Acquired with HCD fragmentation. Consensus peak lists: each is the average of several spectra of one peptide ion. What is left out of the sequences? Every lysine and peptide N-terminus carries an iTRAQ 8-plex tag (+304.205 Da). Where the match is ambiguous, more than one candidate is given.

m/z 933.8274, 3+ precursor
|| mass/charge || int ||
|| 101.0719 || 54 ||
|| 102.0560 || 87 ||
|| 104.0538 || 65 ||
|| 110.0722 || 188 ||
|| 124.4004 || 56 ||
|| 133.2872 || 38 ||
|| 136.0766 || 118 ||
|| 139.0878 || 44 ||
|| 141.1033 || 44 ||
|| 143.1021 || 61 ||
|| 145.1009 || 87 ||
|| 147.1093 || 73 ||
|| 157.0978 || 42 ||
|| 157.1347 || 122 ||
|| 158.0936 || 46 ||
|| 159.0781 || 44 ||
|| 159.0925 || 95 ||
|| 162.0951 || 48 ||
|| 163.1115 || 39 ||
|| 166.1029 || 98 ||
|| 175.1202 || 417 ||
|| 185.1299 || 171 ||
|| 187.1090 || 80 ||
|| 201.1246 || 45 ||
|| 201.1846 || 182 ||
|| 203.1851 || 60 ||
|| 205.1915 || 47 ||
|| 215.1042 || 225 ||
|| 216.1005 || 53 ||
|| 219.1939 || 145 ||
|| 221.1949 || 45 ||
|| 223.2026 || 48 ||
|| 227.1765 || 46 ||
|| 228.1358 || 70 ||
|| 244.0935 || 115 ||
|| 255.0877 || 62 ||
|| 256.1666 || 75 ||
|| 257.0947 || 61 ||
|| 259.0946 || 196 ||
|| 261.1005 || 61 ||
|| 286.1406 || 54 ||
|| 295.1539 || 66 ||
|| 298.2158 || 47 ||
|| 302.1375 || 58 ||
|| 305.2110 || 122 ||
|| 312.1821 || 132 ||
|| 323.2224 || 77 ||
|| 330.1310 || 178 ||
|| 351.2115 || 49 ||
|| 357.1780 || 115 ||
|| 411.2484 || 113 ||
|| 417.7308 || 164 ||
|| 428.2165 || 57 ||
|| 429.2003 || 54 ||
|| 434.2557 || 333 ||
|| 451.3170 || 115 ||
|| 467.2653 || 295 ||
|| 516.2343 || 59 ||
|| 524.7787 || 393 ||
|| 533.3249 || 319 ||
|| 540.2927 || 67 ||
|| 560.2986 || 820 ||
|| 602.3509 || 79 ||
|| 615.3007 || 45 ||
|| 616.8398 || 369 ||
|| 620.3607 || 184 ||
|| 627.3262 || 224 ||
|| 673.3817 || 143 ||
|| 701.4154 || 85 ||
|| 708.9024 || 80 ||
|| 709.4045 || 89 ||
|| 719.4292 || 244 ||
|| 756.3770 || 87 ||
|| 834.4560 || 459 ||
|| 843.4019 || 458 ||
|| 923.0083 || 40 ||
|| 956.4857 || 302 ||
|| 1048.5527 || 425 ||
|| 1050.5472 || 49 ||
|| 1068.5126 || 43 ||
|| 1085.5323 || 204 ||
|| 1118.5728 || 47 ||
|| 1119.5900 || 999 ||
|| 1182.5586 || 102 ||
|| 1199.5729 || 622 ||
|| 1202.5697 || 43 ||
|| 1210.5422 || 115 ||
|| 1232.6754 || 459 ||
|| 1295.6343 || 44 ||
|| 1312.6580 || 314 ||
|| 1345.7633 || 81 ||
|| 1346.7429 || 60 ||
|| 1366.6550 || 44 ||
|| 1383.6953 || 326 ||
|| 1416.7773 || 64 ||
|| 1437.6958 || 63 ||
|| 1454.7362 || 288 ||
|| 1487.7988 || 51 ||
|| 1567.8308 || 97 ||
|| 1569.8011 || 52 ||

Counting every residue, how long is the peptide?
Length: 23 residues.

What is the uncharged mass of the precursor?
2798.460 Da, where the mass equals 3 times (m/z − 1.00728).

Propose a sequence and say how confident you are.
EVSVDVDALLAAINEISESEVHR (0.99)

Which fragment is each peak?
y1 at 175.1202, y2 at 312.1821, y3 at 411.2484, y4 at 540.2927, y5 at 627.3262, y7 at 843.4019, y8 at 956.4857, y9 at 1085.5323, y10 at 1199.5729, y11 at 1312.6580, y12 at 1383.6953, y13 at 1454.7362, y14 at 1567.8308, b1 at 434.2557, b2 at 533.3249, b3 at 620.3607, b4 at 719.4292, b5 at 834.4560, b7 at 1048.5527, b8 at 1119.5900, b9 at 1232.6754, b10 at 1345.7633, y1-NH3 at 158.0936, y2-NH3 at 295.1539, y9-NH3 at 1068.5126, y11-NH3 at 1295.6343, y13-NH3 at 1437.6958, b3-H2O at 602.3509, b4-H2O at 701.4154, internal-AL-CO at 157.1347, internal-AL at 185.1299, internal-VS at 187.1090, internal-IS at 201.1246, internal-VD at 215.1042, internal-NE-CO at 216.1005, internal-LL at 227.1765, internal-IN at 228.1358, internal-NE at 244.0935, internal-LAA at 256.1666, internal-VDA at 286.1406, internal-ALL at 298.2158, internal-SVD at 302.1375, internal-DVD at 330.1310, internal-INE at 357.1780, internal-AINE at 428.2165, internal-VDVD at 429.2003, E immonium at 102.0560, H immonium at 110.0722, cleaved tag at 305.2110

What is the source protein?
Uncharacterized protein YodD (yodD, P64519), residues 14 to 36.

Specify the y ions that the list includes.
y1, y2, y3, y4, y5, y7, y8, y9, y10, y11, y12, y13 and y14.

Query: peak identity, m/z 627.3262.
The ion observed at m/z 627.3262 is y5. It represents the last 5 residues (SEVHR), charge 1+.